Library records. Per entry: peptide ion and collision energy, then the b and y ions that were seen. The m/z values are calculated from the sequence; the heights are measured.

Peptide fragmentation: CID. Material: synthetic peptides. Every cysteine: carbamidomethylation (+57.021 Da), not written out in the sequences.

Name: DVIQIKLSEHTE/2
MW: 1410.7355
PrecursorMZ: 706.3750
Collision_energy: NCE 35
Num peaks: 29
215.103 7 b2
249.108 8 y2
328.187 16 b3
349.216 1 b6++
358.167 1 y6++
386.167 11 y3
405.758 1 b7++
422.214 1 y7++
449.274 1 b8++
456.245 22 b4
515.210 6 y4
542.785 7 y9++
569.329 25 b5
582.325 39 b10++
599.327 54 y10++
602.242 27 y5
632.848 66 b11++
648.862 26 y11++
697.424 100 b6
715.326 15 y6
810.508 22 b7
843.421 60 y7
897.540 9 b8
956.505 39 y8
1026.583 15 b9
1084.563 18 y9
1163.642 14 b10
1197.647 6 y10
1264.690 1 b11

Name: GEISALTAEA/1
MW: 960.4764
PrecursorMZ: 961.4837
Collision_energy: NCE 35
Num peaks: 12
300.155 1 b3
387.187 1 b4
391.182 1 y4
458.225 4 b5
504.266 6 y5
571.309 17 b6
575.304 3 y6
662.336 5 y7
672.356 19 b7
743.393 56 b8
775.420 4 y8
872.436 100 b9

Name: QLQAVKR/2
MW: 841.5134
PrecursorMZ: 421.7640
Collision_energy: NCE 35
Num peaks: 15
175.119 62 y1
237.163 5 y4++
242.150 31 b2
301.193 15 y5++
303.214 38 y2
334.708 6 b6++
357.735 32 y6++
370.208 19 b3
402.282 23 y3
441.246 10 b4
473.319 53 y4
540.314 13 b5
601.378 100 y5
668.409 8 b6
714.462 5 y6

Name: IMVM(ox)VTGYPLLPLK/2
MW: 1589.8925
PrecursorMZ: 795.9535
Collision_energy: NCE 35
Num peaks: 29
245.132 3 b2
260.197 1 y2
344.200 5 b3
357.250 85 y3
422.271 1 y7++
470.334 13 y4
491.236 14 b4
501.305 1 y9++
583.418 2 y5
590.304 32 b5
624.357 8 y11++
673.891 82 y12++
680.471 85 y6
691.352 16 b6
739.411 3 y13++
748.373 13 b7
843.534 28 y7
900.555 70 y8
911.437 61 b8
1001.603 94 y9
1008.489 2 b9
1100.671 36 y10
1121.573 14 b10
1234.657 100 b11
1247.707 23 y11
1331.710 1 b12
1346.775 9 y12
1444.794 5 b13
1477.816 1 y13

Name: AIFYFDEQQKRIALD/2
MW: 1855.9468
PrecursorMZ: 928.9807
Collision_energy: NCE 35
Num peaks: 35
318.166 1 y3
332.197 15 b3
422.256 1 y7++
431.250 1 y4
486.285 1 y8++
495.260 10 b4
550.807 5 y9++
587.351 49 y5
608.320 5 y10++
635.809 1 b10++
642.329 8 b5
681.854 11 y11++
713.859 52 b11++
715.446 28 y6
757.356 16 b6
763.386 37 y12++
770.401 57 b12++
805.920 33 b13++
836.920 100 y13++
843.505 17 y7
862.462 67 b14++
886.398 8 b7
893.462 9 y14++
971.563 19 y8
1014.457 10 b8
1100.606 54 y9
1142.515 15 b9
1215.633 39 y10
1270.610 6 b10
1362.701 32 y11
1426.711 11 b11
1525.765 12 y12
1539.795 5 b12
1610.833 1 b13
1672.833 6 y13

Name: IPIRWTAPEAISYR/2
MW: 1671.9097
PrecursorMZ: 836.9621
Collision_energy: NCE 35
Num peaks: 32
324.228 3 b3
338.182 4 y2
418.219 3 y7++
425.214 13 y3
468.277 1 b8++
480.329 25 b4
504.261 2 y9++
538.298 7 y4
568.317 8 b10++
597.301 2 y10++
609.336 100 y5
666.409 17 b5
668.375 2 b12++
675.352 36 y11++
731.894 14 y12++
738.378 4 y6
767.456 12 b6
780.420 23 y13++
835.431 1 y7
838.493 1 b7
906.468 33 y8
935.546 3 b8
1007.516 46 y9
1064.589 78 b9
1135.626 31 b10
1193.595 93 y10
1248.710 27 b11
1335.742 10 b12
1349.696 2 y11
1462.780 1 y12
1498.805 24 b13
1559.833 1 y13